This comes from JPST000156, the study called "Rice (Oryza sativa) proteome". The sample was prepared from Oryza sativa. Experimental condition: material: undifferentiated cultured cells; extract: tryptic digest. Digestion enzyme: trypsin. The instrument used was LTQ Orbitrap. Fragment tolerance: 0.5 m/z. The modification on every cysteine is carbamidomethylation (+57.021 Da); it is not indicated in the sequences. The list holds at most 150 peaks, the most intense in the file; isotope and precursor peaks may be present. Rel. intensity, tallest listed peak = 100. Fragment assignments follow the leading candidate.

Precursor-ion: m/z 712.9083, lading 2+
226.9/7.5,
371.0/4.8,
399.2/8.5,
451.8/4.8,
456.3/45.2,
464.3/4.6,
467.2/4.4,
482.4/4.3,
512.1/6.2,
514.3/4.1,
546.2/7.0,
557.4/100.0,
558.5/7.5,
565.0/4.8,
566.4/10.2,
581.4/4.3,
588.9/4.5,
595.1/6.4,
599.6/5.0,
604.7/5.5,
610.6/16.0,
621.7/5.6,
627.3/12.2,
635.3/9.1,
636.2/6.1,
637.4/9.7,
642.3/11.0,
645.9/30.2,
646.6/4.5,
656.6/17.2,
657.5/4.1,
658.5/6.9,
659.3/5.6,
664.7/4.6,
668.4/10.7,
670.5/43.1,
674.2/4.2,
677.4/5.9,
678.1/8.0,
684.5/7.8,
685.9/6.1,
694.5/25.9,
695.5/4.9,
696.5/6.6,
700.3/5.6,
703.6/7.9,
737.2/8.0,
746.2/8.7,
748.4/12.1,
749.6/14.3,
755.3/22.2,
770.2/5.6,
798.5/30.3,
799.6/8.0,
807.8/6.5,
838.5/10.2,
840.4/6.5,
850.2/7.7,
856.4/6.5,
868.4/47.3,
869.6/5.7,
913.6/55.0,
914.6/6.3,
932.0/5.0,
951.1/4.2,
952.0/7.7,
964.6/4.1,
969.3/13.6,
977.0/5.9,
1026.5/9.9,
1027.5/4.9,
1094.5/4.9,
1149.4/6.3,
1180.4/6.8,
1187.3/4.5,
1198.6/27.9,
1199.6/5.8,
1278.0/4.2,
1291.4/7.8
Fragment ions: {"456.3": "y(4)", "557.4": "y(5) +T", "670.5": "y(6) +I", "798.5": "y(8) +GA", "913.6": "y(9) +D", "1026.5": "y(10) +I", "1198.6": "y(12) +GD", "656.6": "y(13)^2 +I", "399.2": "b(4)", "627.3": "b(6) +ID", "684.5": "b(7) +G", "755.3": "b(8) +A", "868.4": "b(9) +I", "558.5": "y(5) iso1", "799.6": "y(8) iso1", "869.6": "b(9) iso1", "914.6": "y(9) iso1", "1027.5": "y(10) iso1", "1199.6": "y(12) iso1"}
Call: IIGDIDGAITPLAR [almost certain, 99%]
PTMs: none
Theoretical neutral mass: 1423.8035 Da
Matched intensity: 51%
Cleavages seen: 9 of 13
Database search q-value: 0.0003
Observed mass: 1423.802 Da
Order taken from the database: G3-D4, P11-R14